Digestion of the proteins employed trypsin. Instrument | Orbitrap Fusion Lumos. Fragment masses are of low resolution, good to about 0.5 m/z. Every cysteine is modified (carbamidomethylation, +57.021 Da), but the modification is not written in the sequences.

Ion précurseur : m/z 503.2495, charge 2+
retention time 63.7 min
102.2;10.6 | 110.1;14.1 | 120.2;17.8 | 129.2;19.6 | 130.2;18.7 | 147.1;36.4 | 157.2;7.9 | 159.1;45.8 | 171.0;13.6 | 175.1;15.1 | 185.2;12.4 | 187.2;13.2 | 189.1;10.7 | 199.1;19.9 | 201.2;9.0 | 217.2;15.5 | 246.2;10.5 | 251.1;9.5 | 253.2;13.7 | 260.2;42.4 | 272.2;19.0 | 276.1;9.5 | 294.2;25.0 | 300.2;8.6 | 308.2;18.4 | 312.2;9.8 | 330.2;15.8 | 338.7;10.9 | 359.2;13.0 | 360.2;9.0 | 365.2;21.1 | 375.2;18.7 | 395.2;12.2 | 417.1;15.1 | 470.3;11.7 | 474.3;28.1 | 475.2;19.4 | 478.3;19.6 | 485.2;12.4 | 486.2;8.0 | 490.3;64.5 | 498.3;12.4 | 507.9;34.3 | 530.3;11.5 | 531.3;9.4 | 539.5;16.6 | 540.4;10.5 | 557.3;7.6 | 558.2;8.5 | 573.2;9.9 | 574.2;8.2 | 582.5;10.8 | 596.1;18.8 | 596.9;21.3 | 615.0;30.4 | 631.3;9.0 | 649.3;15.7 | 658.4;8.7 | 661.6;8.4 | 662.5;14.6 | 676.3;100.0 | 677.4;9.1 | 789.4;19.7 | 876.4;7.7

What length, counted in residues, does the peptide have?
A total of 8 residues.

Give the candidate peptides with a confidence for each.
1. ESLWDDIK | 99%

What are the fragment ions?
147.1 is y1, 159.1 is Imm-W, 189.1 is a2, 199.1 is b2-H2O, 217.2 is b2, 260.2 is y2, 312.2 is b3-H2O, 330.2 is b3, 338.7 is y5^2, 375.2 is y3, 395.2 is y6^2, 490.3 is y4, 498.3 is b4-H2O, 631.3 is b5, 658.4 is y5-H2O, 676.3 is y5, 677.4 is y5 M+1, 789.4 is y6, 876.4 is y7

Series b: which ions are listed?
b2, b3 and b5.